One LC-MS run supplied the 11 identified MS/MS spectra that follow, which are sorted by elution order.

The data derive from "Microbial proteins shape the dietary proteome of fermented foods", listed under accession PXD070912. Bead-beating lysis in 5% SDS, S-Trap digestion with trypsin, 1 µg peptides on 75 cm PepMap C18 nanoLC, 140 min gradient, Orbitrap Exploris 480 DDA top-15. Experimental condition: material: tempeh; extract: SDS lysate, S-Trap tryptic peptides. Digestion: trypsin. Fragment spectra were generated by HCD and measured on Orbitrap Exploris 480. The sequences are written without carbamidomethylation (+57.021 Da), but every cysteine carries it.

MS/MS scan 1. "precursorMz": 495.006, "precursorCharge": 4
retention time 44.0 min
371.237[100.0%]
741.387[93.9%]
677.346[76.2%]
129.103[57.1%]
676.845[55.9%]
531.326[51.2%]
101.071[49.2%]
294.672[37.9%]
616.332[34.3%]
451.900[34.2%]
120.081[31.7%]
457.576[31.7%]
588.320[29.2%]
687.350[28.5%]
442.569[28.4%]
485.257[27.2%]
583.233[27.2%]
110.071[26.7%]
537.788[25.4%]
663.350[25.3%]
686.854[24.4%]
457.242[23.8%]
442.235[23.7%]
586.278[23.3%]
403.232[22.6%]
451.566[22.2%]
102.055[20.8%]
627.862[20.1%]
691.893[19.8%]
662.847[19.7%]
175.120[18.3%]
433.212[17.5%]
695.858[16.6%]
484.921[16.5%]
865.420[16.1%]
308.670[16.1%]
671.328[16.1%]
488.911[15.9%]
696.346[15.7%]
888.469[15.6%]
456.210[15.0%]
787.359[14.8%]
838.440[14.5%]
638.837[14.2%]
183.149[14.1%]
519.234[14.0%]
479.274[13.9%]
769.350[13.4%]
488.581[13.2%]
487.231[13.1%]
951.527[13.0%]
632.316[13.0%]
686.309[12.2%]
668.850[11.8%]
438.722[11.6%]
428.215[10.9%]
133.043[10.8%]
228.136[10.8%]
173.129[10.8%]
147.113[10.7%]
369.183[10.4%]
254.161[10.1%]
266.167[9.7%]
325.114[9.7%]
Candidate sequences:
1. EGSSIINTTSVNAYKGHAK (90%)
Monoisotopic mass: 1975.9963 Da | Order not shown by the fragments: E1-I6, S10-V11, N12-A18
Explained peaks: 147.113 y1 +K, 888.469 y8, 537.788 y10 2+ +SV, 638.837 y12 2+ +TT, 695.858 y13 2+ +N, 129.103 y1-H2O, 686.854 y13-H2O 2+, 687.350 y13-NH3 2+, 456.210 b5-H2O, 102.055 a1, 110.071 imm(H)

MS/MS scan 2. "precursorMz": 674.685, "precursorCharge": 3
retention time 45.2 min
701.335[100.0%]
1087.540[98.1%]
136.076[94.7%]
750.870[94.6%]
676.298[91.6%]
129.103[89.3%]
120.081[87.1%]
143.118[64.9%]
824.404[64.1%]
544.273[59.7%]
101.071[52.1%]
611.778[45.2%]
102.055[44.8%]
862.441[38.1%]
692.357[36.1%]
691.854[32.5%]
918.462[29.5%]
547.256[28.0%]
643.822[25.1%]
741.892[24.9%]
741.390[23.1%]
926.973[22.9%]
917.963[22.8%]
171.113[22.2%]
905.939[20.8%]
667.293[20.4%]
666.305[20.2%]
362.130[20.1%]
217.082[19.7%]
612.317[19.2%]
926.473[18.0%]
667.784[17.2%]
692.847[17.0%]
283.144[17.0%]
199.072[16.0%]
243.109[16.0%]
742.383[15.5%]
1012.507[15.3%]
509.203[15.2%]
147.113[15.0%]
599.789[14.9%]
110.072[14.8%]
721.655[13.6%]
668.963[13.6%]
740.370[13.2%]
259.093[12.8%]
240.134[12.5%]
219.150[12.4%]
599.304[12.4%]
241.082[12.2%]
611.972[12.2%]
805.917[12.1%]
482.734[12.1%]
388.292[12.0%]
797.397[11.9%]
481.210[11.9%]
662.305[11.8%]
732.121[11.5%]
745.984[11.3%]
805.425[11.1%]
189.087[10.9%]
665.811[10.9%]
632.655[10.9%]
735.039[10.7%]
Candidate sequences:
1. AVQNQVADNYYRPDLKK (90%)
Monoisotopic mass: 2021.0330 Da | Order not shown by the fragments: A1-V2, A7-D14, L15-K16
Explained peaks: 147.113 y1 +K, 388.292 y3 +LK, 691.854 y11 2+, 741.390 y12 2+ +V, 805.425 y13 2+ +Q, 862.441 y14 2+ +N, 926.473 y15 2+ +Q, 171.113 b2 +AV, 129.103 y1-H2O, 917.963 y15-NH3 2+, 143.118 a2, 101.071 imm(Q), 136.076 imm(Y), 692.357 y11 2+ isotope, 741.892 y12 2+ isotope, 918.462 y15-NH3 2+ isotope, 926.973 y15 2+ isotope

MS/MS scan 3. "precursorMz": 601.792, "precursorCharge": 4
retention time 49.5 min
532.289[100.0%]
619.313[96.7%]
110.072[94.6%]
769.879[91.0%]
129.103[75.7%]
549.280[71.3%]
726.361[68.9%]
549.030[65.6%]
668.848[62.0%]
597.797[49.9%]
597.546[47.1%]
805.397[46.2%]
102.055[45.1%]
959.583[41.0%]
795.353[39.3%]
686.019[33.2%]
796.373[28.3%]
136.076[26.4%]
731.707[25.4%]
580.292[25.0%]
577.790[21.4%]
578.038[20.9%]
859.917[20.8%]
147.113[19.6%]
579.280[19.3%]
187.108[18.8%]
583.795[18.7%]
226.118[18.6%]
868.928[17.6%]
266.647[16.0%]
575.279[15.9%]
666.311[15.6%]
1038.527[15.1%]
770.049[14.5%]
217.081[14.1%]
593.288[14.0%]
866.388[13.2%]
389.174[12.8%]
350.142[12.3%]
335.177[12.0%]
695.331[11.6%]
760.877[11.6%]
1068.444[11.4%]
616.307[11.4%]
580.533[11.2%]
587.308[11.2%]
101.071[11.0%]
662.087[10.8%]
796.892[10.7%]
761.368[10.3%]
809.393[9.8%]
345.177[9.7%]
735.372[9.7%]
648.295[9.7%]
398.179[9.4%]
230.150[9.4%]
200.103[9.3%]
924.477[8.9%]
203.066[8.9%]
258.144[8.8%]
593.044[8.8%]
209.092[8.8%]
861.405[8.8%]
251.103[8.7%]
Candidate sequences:
1. TKDYASEASDVAQNTKDYAAQK (99%)
Monoisotopic mass: 2403.1190 Da | Order not shown by the fragments: T1-K2, Y4-A5, T15-K16, D17-Q21
Explained peaks: 147.113 y1 +K, 695.331 y6, 924.477 y8 +TK, 1038.527 y9 +N, 583.795 y10 2+ +Q, 619.313 y11 2+ +A, 668.848 y12 2+ +V, 726.361 y13 2+ +D, 769.879 y14 2+ +S, 805.397 y15 2+ +A, 230.150 b2 +TK, 345.177 b3 +D, 579.280 b5 +YA, 666.311 b6 +S, 795.353 b7 +E, 398.179 b7 2+, 866.388 b8 +A, 1068.444 b10 +SD, 129.103 y1-H2O, 258.144 y2-NH3, 575.279 y10-NH3 2+, 760.877 y14-H2O 2+, 761.368 y14-NH3 2+, 861.405 y16-NH3 2+, 648.295 b6-H2O, 389.174 b7-H2O 2+, 101.071 imm(Q), 102.055 imm(E), 136.076 imm(Y)

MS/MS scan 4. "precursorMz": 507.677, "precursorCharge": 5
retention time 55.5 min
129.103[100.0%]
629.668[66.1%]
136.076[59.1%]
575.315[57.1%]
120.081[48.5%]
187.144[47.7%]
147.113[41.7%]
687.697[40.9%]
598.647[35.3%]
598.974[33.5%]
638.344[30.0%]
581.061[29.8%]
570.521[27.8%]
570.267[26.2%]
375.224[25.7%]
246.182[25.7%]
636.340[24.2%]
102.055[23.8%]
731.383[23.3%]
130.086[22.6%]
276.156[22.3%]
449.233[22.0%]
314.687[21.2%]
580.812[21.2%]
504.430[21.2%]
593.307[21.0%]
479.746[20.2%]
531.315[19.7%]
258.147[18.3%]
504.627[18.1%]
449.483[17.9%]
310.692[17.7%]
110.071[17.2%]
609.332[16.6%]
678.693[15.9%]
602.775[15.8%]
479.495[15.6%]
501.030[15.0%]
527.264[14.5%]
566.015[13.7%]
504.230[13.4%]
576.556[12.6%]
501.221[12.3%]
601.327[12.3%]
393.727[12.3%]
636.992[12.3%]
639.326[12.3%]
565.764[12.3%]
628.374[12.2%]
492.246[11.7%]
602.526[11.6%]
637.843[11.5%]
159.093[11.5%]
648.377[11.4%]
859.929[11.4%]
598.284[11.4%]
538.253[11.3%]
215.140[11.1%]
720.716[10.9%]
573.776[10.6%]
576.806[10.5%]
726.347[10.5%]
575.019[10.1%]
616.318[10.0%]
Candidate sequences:
1. TLKGTFYGHYRPRTDIPGVVEK (99%)
Monoisotopic mass: 2533.3441 Da | Order not shown by the fragments: T1-L2, G4-T5, G8-D15
Explained peaks: 147.113 y1 +K, 276.156 y2 +E, 375.224 y3 +V, 531.315 y5 +GV, 628.374 y6 +P, 314.687 y6 2+, 575.315 y15 3+, 629.668 y16 3+ +Y, 678.693 y17 3+ +F, 731.383 y19 3+ +GT, 215.140 b2 +TL, 648.377 b6, 598.647 b15 3+, 636.340 b16 3+ +I, 687.697 b18 3+ +PG, 720.716 b19 3+ +V, 129.103 y1-H2O, 130.086 y1-NH3, 258.147 y2-H2O, 187.144 a2, 102.055 imm(E), 110.071 imm(H), 120.081 imm(F), 136.076 imm(Y)

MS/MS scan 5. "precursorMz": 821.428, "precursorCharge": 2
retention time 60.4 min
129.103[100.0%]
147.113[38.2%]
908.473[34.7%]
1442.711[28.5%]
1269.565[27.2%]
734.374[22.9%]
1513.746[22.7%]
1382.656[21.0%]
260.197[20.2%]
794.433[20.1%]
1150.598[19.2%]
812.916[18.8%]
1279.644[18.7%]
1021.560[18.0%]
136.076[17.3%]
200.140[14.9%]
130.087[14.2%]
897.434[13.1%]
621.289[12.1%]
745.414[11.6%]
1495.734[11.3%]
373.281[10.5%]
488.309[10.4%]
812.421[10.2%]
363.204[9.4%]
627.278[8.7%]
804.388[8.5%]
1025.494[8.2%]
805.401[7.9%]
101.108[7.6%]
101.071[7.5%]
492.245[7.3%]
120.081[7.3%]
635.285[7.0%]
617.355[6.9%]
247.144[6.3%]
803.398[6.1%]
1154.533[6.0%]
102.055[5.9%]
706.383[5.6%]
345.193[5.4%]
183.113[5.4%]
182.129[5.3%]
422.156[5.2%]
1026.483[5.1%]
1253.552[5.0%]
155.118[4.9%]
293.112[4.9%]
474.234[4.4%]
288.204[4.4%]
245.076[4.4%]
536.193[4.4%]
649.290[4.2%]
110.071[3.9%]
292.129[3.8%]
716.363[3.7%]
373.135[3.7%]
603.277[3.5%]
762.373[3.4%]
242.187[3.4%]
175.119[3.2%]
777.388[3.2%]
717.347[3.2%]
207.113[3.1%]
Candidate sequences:
1. KAYEEIYQEDLIK (99%)
Monoisotopic mass: 1640.8298 Da | Order not shown by the fragments: none
Explained peaks: 147.113 y1 +K, 260.197 y2 +I, 373.281 y3 +L, 488.309 y4 +D, 617.355 y5 +E, 745.414 y6 +Q, 908.473 y7 +Y, 1021.560 y8 +I, 1150.598 y9 +E, 1279.644 y10 +E, 1442.711 y11 +Y, 1513.746 y12 +A, 200.140 b2 +KA, 363.204 b3 +Y, 492.245 b4 +E, 621.289 b5 +E, 734.374 b6 +I, 897.434 b7 +Y, 1025.494 b8 +Q, 1154.533 b9 +E, 1269.565 b10 +D, 635.285 b10 2+, 1382.656 b11 +L, 1495.734 b12 +I, 129.103 y1-H2O, 130.087 y1-NH3, 242.187 y2-H2O, 182.129 b2-H2O, 183.113 b2-NH3, 345.193 b3-H2O, 474.234 b4-H2O, 603.277 b5-H2O, 716.363 b6-H2O, 717.347 b6-NH3, 101.108 a1, 812.421 p-H2O 2+, 812.916 p-NH3 2+, 245.076 internal ED, 292.129 internal YQ, 293.112 internal YE, 373.135 internal QED, 422.156 internal YEE, 101.071 imm(Q), 102.055 imm(E), 136.076 imm(Y)

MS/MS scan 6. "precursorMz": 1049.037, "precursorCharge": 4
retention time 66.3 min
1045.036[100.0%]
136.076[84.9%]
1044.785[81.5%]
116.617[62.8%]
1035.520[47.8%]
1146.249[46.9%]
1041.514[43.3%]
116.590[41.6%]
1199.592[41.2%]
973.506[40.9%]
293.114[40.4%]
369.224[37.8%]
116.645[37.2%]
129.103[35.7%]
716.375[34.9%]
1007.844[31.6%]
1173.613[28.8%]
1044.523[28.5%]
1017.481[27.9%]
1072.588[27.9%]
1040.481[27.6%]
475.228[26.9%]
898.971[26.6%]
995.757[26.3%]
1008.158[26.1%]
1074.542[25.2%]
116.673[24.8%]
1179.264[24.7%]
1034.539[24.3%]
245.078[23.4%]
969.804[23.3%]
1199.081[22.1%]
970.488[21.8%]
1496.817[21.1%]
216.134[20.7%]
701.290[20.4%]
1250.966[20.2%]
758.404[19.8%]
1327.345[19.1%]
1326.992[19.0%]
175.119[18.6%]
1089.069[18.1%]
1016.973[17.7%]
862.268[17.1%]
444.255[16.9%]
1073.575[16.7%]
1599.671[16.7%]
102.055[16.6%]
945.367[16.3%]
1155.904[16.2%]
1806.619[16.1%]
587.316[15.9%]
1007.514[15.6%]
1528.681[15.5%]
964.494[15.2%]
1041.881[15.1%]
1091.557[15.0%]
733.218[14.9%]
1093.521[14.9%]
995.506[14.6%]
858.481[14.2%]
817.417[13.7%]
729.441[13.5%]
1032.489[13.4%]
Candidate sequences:
1. SKLDSQVYGDHTSQITKEHLEPNLEGLTVDEAIQNKR (90%)
Monoisotopic mass: 4192.1036 Da | Order not shown by the fragments: S1-K2, L3-V7, G9-D10, H11-E21, P22-G26, I33-K36
Explained peaks: 175.119 y1 +R, 729.441 y6, 858.481 y7 +E, 973.506 y8 +D, 1072.588 y9 +V, 1173.613 y10 +T, 587.316 y10 2+, 898.971 y16 2+, 1091.557 y29 3+, 216.134 b2 +SK, 758.404 b7, 1093.521 b10 +YGD, 1199.081 b21 2+, 969.804 b26 3+, 1007.514 b27 3+ +L, 1179.264 b32 3+, 1528.681 b14-H2O, 1044.523 p-H2O 4+, 1044.785 p-NH3 4+, 102.055 imm(E), 136.076 imm(Y), 1007.844 b27 3+ isotope, 1045.036 p-NH3 4+ isotope, 1199.592 b21 2+ isotope

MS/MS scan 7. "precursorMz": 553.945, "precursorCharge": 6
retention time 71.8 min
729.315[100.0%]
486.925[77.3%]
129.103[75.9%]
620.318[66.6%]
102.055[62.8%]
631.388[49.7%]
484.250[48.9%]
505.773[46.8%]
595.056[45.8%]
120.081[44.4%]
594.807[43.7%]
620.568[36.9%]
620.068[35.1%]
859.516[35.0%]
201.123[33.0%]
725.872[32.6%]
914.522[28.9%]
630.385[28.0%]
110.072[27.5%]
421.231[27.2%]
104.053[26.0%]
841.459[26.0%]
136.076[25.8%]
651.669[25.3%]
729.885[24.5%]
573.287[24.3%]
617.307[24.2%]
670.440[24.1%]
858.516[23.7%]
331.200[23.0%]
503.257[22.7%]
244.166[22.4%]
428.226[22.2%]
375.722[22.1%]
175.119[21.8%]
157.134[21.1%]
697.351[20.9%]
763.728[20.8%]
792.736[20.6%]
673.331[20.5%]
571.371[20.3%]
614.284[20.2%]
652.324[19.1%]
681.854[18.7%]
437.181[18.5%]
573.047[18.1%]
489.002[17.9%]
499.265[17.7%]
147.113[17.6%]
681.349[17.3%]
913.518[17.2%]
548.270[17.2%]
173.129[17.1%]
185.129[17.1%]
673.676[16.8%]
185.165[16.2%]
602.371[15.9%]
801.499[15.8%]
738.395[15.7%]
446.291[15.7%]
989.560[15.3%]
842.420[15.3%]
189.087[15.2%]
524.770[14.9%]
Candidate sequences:
1. RVGDADDITSSLAHAHVDWRETDKAHIFR (90%)
Monoisotopic mass: 3317.6290 Da | Order not shown by the fragments: R1-D4, I8-T9, S11-D18, W19-F28
Explained peaks: 175.119 y1 +R, 729.885 y11 2+, 486.925 y11 3+, 763.728 y19 3+, 792.736 y20 3+ +S, 428.226 b4, 499.265 b5 +A, 614.284 b6 +D, 729.315 b7 +D, 120.081 b2-NH3 2+, 102.055 imm(E), 110.072 imm(H)

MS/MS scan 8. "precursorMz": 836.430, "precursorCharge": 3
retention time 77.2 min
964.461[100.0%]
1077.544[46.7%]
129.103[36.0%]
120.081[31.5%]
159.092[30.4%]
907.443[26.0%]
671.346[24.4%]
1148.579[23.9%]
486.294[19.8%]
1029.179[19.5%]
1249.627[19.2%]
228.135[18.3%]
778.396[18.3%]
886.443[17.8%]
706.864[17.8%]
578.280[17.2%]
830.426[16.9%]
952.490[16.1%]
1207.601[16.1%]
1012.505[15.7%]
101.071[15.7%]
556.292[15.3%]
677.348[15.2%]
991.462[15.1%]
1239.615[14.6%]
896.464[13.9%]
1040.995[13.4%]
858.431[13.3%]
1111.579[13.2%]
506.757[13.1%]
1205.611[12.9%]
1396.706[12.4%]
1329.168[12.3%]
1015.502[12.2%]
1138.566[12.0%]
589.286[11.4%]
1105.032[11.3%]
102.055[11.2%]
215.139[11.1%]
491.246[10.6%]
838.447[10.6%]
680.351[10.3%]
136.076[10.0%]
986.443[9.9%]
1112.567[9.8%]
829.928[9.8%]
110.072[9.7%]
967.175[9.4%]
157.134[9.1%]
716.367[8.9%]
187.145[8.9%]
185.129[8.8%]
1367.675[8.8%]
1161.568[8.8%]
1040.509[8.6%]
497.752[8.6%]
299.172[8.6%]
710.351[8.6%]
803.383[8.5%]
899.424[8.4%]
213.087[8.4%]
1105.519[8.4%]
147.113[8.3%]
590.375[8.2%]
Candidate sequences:
1. NPQKEGTGSIVFTAIGETVSSAGEK (99%)
Monoisotopic mass: 2506.2551 Da | Order not shown by the fragments: N1-S9, S21-E24
Explained peaks: 147.113 y1 +K, 491.246 y5, 578.280 y6 +S, 677.348 y7 +V, 778.396 y8 +T, 907.443 y9 +E, 964.461 y10 +G, 1077.544 y11 +I, 1148.579 y12 +A, 1249.627 y13 +T, 1396.706 y14 +F, 899.424 b9, 1012.505 b10 +I, 506.757 b10 2+, 1111.579 b11 +V, 556.292 b11 2+, 680.351 b13 2+ +FT, 129.103 y1-H2O, 497.752 b10-H2O 2+, 671.346 b13-H2O 2+, 706.864 b14-H2O 2+, 830.426 p-H2O 3+, 157.134 internal AI-CO, 185.129 internal AI, 101.071 imm(Q), 102.055 imm(E), 120.081 imm(F)
Probable second peptide in the scan: LNECQLNNLNALEPDHRVESEGGLIQTWNSQHPELK, 5+, precursor 837.41. Ions: 228.135 b2, 486.294 y4, 838.447 y7, 952.490 y8, 986.443 b8, 1138.566 y9, 1239.615 y10, 1367.675 y11

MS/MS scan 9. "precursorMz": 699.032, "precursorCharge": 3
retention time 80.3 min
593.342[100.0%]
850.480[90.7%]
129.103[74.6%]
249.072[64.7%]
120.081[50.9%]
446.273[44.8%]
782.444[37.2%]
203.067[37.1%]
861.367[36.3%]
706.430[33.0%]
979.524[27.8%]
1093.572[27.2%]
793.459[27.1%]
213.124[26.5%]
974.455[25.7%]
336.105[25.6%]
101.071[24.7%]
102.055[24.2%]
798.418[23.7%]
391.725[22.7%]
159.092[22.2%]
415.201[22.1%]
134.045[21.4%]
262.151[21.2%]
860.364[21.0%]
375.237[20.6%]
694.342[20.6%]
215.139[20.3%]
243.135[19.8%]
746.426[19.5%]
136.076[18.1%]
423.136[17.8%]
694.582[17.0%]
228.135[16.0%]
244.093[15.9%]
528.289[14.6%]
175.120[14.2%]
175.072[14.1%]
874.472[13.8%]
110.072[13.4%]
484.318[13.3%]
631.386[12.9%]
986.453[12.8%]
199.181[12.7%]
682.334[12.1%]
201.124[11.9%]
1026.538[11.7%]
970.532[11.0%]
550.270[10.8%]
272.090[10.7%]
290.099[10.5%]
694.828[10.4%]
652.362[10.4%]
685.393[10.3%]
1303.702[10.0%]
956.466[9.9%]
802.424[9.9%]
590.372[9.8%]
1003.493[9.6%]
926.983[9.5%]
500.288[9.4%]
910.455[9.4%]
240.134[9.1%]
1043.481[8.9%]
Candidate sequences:
1. LEKLFDQQNEGSIFAISR (99%)
Monoisotopic mass: 2094.0746 Da | Order not shown by the fragments: L1-E2, K3-L4, D6-Q7
Explained peaks: 175.120 y1 +R, 262.151 y2 +S, 375.237 y3 +I, 446.273 y4 +A, 593.342 y5 +F, 706.430 y6 +I, 793.459 y7 +S, 850.480 y8 +G, 979.524 y9 +E, 1093.572 y10 +N, 926.983 y16 2+, 243.135 b2 +LE, 484.318 b4 +KL, 631.386 b5 +F, 874.472 b7 +DQ, 215.139 a2, 101.071 imm(Q), 102.055 imm(E), 120.081 imm(F)
Probable second peptide in the scan: LGPM[+15.9949]IGCDLSSDD, 2+, precursor 698.29. Ions: 134.045 y1, 249.072 y2, 336.105 y3, 415.201 b4, 423.136 y4, 528.289 b5, 860.364 b8

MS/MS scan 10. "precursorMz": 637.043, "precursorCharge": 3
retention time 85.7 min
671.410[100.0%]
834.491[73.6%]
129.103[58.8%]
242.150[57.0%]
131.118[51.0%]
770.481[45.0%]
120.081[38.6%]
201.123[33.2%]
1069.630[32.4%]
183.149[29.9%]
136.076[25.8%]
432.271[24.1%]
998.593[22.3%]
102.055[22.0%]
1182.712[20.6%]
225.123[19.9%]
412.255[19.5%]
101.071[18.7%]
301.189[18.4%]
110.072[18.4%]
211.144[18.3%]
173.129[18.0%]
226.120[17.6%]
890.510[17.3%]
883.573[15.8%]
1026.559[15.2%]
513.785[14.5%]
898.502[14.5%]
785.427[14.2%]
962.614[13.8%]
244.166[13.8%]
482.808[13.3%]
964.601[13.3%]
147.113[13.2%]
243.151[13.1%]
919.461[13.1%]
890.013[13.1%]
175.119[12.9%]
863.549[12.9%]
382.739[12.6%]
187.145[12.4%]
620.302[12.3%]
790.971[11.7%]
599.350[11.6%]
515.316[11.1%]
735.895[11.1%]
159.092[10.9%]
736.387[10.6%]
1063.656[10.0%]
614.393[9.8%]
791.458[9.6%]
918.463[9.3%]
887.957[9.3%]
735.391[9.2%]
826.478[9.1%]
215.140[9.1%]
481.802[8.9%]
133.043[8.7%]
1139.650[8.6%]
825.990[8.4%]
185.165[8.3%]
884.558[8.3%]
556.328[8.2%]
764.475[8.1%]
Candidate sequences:
1. LQSGVNKLADLVGVTLGPK (99%)
Monoisotopic mass: 1908.1044 Da | Order not shown by the fragments: G4-K7, T15-L16
Explained peaks: 147.113 y1 +K, 244.166 y2 +P, 301.189 y3 +G, 515.316 y5 +TL, 614.393 y6 +V, 671.410 y7 +G, 770.481 y8 +V, 883.573 y9 +L, 998.593 y10 +D, 1069.630 y11 +A, 1182.712 y12 +L, 790.971 y16 2+, 834.491 y17 2+ +S, 599.350 y18 3+ +Q, 242.150 b2 +LQ, 1026.559 b10, 513.785 b10 2+, 1139.650 b11 +L, 129.103 y1-H2O, 890.013 y18-NH3 2+, 225.123 b2-NH3, 173.129 internal VT-CO, 187.145 internal TL-CO, 201.123 internal VT, 215.140 internal TL, 101.071 imm(Q), 890.510 y18-NH3 2+ isotope

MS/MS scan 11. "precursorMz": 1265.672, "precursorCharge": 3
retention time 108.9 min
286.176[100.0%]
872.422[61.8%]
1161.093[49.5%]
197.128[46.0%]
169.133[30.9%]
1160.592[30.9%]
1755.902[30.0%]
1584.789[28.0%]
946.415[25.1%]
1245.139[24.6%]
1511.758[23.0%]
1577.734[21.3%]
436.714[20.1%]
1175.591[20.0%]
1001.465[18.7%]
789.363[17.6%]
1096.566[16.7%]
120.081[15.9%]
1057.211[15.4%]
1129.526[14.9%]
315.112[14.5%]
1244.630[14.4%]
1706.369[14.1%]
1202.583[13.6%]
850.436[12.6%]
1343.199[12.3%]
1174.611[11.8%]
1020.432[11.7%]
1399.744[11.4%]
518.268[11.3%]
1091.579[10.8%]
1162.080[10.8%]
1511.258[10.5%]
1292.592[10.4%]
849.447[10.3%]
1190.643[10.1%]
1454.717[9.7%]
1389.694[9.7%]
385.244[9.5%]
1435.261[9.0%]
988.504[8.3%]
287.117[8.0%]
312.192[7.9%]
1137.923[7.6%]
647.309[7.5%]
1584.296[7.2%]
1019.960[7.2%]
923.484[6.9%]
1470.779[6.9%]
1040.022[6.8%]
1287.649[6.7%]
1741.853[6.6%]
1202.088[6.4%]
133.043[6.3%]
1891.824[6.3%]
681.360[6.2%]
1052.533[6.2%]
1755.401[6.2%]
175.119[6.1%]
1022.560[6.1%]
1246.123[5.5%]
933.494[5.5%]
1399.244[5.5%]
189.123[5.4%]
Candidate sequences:
1. TPLPDLVTIHSPKEEEEYIQPAPVLAANDIEVPVA (90%)
Monoisotopic mass: 3793.9666 Da | Order not shown by the fragments: T1-L3, P4-Y18, P21-A22, P23-L25, A26-D29, I30-E31, V34-A35
Explained peaks: 189.123 y2 +VA, 286.176 y3 +P, 385.244 y4 +V, 312.192 b3 +TPL, 1040.022 b18 2+, 1096.566 b19 2+ +I, 1160.592 b20 2+ +Q, 1244.630 b22 2+ +PA, 1399.244 b25 2+ +PVL, 1584.789 b29 2+, 1755.401 b32 2+ +IEV, 1161.093 b20 2+ isotope, 1245.139 b22 2+ isotope, 1399.744 b25 2+ isotope